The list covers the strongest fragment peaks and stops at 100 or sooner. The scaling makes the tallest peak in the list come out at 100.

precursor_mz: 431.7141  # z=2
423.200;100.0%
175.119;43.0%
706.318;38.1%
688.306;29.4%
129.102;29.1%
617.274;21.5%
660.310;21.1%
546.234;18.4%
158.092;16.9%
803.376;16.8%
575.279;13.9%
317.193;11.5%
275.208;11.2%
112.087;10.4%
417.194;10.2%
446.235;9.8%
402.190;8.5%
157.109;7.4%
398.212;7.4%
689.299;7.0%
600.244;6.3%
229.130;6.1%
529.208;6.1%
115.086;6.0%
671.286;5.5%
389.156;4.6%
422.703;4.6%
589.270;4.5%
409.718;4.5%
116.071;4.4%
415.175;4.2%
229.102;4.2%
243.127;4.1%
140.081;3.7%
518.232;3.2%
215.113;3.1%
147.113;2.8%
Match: RMEEAAR
ID confidence: 99%
Mods: none
Molecular formula: C33H59N13O12S
Monoisotopic mass: 861.4127 Da
Matched intensity: 75%
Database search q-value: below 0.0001
Identified fragments:
112.09: immonium R-NH3
157.11: y1-H2O
158.09: y1-NH3
175.12: y1
229.13: y2-NH3
317.19: y3
417.19: b3
423.20: precursor-NH3++
446.24: y4
529.21: b4-NH3
546.23: b4
575.28: y5
600.24: b5-NH3
617.27: b5
660.31: a6
671.29: b6-NH3
688.31: b6
689.30: y6-NH3
706.32: y6

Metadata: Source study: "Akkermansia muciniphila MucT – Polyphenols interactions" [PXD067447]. Sample from Akkermansia muciniphila ATCC BAA-835. The sample: strain: MucT (ATCC BAA-835); material: cells; medium: basal medium; treatment: vehicle control; time: 12 h. The sample was digested using trypsin. Instrument: Orbitrap Exploris 480 (fragmentation by HCD).